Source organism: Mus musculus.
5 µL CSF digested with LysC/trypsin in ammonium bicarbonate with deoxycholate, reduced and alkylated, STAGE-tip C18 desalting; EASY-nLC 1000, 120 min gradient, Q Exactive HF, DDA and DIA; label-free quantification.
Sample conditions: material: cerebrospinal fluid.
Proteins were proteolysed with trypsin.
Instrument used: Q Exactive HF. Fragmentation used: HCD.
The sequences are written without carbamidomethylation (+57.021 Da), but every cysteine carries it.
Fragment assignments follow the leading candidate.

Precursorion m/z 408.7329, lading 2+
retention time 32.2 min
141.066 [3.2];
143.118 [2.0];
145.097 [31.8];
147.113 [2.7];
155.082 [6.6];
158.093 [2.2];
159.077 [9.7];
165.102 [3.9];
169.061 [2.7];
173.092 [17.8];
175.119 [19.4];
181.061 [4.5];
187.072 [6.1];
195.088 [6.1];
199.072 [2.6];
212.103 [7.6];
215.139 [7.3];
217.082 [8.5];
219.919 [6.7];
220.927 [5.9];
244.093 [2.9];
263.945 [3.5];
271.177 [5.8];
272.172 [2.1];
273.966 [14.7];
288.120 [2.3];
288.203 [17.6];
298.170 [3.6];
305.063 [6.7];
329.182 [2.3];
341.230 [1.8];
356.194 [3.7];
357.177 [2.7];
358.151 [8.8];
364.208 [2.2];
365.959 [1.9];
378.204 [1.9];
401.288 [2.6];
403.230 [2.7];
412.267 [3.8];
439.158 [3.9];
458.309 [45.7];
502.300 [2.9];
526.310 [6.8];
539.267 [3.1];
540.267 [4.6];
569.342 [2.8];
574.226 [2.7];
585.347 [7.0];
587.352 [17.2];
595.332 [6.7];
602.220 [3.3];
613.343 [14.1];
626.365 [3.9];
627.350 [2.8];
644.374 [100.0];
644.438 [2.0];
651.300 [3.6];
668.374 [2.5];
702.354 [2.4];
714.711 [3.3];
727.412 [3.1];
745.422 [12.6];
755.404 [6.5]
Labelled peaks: 175.119: y1 +R | 288.203: y2 +I | 401.288: y3 +L | 458.309: y4 +G | 587.352: y5 +E | 644.374: y6 +G | 745.422: y7 +T | 173.092: b2 +AT | 158.093: y1-17 | 271.177: y2-17 | 569.342: y5-18 | 626.365: y6-18 | 627.350: y6-17 | 727.412: y7-18 | 364.208: y7-18^2+ | 155.082: b2-18 | 212.103: b3-18 | 145.097: a2 | 141.066: TG-18 internal | 159.077: TG internal | 169.061: GE-18 internal | 187.072: GE internal | 244.093: GEG internal | 288.120: TGE internal | 357.177: GEGL internal
Ranking:
- ATGEGLIR	0.99
Chemical formula: C34H61N11O12
Calculated monoisotopic mass: 815.4501 Da
Precursor mass error: +1.4 ppm
Share of listed intensity explained: 64%
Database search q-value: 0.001
Measured neutral mass: 815.451 Da
Stretches of unproven order: none